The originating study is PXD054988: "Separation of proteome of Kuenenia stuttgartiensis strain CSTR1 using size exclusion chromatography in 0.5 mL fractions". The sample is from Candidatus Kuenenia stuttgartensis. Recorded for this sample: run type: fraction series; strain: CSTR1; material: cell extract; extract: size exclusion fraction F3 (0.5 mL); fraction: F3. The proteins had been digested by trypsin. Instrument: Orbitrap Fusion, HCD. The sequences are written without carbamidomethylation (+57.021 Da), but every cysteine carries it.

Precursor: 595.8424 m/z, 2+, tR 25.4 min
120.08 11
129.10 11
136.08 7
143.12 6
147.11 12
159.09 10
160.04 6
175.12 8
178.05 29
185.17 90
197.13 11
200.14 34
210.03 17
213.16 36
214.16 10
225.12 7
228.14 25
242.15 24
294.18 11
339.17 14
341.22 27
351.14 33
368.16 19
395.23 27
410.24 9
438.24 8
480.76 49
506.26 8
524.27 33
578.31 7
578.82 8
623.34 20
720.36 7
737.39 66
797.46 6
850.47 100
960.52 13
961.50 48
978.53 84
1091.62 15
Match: VLQINVETFK
Probability correct: 99%
Lower-ranked matches: none found
PTMs: none | Formula: C55H91N13O16 | Theoretical neutral mass: 1189.6707 Da | Precursor error: -0.4 ppm | Matched intensity: 79% | Bonds covered: 9 of 9 | Residues the ladder does not order: none
Peak labels: 850.47 (y7+), 185.17 (a2+), 978.53 (y8+), 737.39 (y6+), 480.76 (y8-H2O++), 961.50 (y8-NH3+), 213.16 (b2+), 200.14 (int. IN-CO), 524.27 (y4+), 341.22 (b3+), 395.23 (y3+), 228.14 (int. IN), 242.15 (int. LQ), 623.34 (y5+), 1091.62 (y9+), 960.52 (y8-H2O+), 147.11 (y1+), 294.18 (y2+), 129.10 (y1-H2O+), 120.08 (immonium F), 214.16 (int. LQ-CO), 506.26 (y4-H2O+), 720.36 (y6-NH3+)